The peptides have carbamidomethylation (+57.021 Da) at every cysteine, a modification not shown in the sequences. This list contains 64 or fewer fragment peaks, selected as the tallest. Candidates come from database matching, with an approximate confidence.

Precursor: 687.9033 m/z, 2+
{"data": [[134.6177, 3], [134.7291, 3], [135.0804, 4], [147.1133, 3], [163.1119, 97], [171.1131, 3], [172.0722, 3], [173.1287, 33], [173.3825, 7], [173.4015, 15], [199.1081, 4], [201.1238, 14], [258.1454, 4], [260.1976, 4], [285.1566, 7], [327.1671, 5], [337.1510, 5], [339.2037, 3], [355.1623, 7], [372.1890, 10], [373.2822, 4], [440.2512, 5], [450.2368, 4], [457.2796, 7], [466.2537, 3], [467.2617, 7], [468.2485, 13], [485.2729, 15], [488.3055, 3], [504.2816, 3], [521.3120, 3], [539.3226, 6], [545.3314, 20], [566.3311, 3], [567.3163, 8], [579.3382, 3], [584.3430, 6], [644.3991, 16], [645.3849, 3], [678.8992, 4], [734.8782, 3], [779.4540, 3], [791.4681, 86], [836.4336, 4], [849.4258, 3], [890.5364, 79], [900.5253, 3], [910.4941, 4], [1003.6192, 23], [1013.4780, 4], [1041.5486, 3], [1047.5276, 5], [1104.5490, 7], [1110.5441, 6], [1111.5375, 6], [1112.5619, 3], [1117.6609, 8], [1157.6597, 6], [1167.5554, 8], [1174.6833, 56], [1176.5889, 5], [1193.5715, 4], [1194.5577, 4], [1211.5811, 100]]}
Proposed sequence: SLGNLVFVGDLLK (confidence 0.99)
Chemical formula: C64H107N15O18
Theoretical neutral mass: 1373.7919 Da
Cleavages seen: 11 of 12
Organism: Ferrimicrobium acidiphilum
Fragment annotation:
- 147.1133: y1
- 171.1131: internal LG
- 172.0722: internal GN
- 173.1287: a2
- 201.1238: b2
- 258.1454: b3
- 260.1976: y2
- 285.1566: internal LGN
- 355.1623: b4-NH3
- 372.1890: b4
- 373.2822: y3
- 457.2796: a5
- 467.2617: b5-H2O
- 468.2485: b5-NH3
- 485.2729: b5
- 488.3055: y4
- 545.3314: y5
- 566.3311: b6-H2O
- 567.3163: b6-NH3
- 579.3382: y11-NH3²⁺
- 584.3430: b6
- 644.3991: y6
- 678.8992: parent-H2O²⁺
- 791.4681: y7
- 890.5364: y8
- 1003.6192: y9
- 1117.6609: y10
- 1157.6597: y11-NH3
- 1174.6833: y11

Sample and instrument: Organism of origin: Ferrimicrobium acidiphilum DSM 19497. Conditions of this sample: run type: fraction series; strain: DSM 19497; material: cells; fraction: basic reverse phase fraction 05. Proteolysis: trypsin. Fragmentation by HCD; spectra measured on Orbitrap Fusion.